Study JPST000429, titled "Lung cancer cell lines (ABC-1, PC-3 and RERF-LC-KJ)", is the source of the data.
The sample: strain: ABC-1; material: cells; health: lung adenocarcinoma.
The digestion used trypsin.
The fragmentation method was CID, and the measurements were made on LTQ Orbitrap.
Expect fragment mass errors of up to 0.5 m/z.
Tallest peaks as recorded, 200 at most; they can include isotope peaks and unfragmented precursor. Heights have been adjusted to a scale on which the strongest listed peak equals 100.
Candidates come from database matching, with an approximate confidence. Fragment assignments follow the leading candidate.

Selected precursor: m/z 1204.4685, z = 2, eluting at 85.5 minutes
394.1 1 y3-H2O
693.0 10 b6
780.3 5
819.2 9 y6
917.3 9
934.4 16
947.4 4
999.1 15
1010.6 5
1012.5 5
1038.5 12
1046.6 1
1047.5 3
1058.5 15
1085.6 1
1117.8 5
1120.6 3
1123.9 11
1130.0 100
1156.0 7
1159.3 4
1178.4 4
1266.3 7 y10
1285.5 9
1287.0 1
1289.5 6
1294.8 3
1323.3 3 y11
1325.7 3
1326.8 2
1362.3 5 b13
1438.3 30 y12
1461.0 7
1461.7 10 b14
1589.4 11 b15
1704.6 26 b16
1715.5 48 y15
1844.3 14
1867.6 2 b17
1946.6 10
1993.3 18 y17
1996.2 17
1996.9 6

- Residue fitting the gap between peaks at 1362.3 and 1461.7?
  The gap amounts to 99.4; the matching residue is valine (V) at residue mass 99.1.

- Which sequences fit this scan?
  DDLADYGGYDGGYVQDYEDFM
Posterior probability: 0.99

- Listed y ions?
  y6, y10, y11, y12, y15 and y17.